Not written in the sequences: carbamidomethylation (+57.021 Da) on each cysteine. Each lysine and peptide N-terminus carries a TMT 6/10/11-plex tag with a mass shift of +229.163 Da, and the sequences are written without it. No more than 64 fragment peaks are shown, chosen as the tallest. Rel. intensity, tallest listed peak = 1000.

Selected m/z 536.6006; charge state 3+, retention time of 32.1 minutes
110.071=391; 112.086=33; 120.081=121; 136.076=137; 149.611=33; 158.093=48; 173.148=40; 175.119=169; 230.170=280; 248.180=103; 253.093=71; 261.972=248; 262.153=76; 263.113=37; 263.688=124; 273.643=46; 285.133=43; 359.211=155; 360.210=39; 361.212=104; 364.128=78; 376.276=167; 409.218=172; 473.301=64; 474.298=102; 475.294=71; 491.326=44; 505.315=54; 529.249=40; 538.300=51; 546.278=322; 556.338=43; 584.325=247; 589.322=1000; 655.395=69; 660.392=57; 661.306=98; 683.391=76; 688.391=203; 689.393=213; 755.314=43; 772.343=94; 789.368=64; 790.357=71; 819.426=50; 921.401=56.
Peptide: MLDVMQDHFSR [firm]
Molecular formula: C66[13C]4H111N18[15N]O20S2 | Precursor error: +0.1 ppm | Share of listed intensity explained: 61% | Cleavages seen: 10 of 10 | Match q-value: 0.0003 | Protein: Clusterin (CLU, P10909) | Taxon: Homo sapiens
Identified fragments:
175.119 → y1
262.153 → y2
409.218 → y3
546.278 → y4
273.643 → y4^2+
661.306 → y5
789.368 → y6
361.212 → b1
474.298 → b2
589.322 → b3
688.391 → b4
819.426 → b5
158.093 → y1-17
529.249 → y4-17
772.343 → y6-17
660.392 → a4
253.093 → int DH
285.133 → int HF
110.071 → H immonium
112.086 → R-17 immonium
120.081 → F immonium
230.170 → tag ion

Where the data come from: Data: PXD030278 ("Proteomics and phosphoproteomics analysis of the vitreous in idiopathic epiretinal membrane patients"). Taxon: Homo sapiens. Conditions of this sample: material: vitreous humor. Digest: trypsin. Instrument = Orbitrap Exploris 480; fragmentation = HCD.